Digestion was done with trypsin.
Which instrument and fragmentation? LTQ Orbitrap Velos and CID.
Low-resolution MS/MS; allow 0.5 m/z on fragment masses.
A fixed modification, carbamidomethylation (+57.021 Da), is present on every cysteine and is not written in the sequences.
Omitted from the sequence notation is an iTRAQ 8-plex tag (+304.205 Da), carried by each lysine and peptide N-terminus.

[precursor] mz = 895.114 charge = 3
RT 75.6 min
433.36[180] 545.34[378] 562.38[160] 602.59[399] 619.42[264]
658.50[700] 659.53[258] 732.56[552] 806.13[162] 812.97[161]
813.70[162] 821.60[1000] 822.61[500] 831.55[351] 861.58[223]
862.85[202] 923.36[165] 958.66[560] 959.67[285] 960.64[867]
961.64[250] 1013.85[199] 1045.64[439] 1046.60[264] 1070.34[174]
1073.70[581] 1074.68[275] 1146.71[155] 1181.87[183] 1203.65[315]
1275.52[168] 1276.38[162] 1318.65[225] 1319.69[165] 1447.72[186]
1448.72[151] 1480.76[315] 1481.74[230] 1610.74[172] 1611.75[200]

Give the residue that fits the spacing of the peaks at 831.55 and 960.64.
Here the gap is 129.09, a match for glutamate (E) with its residue mass of 129.04.

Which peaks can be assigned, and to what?
433.36 b_1, 545.34 y_4, 562.38 b_2, 602.59 y_10²⁺, 619.42 b_3, 658.50 y_5, 659.53 y_5 iso1, 732.56 b_4, 806.13 y_13²⁺, 821.60 y_6, 822.61 y_6 iso1, 831.55 b_5, 862.85 y_14²⁺, 958.66 y_7, 959.67 y_7 iso1, 960.64 b_6, 961.64 b_6 iso1, 1013.85 b_15²⁺, 1045.64 y_8, 1046.60 y_8 iso1, 1070.34 b_16²⁺, 1073.70 b_7, 1074.68 b_7 iso1, 1146.71 y_9, 1203.65 y_10, 1318.65 y_11, 1319.69 y_11 iso1, 1447.72 y_12, 1448.72 y_12 iso1, 1480.76 b_10, 1481.74 b_10 iso1, 1610.74 y_13, 1611.75 y_13 iso1

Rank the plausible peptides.
QEGIVEIYEDGTSHYLCLPR
How sure: 99%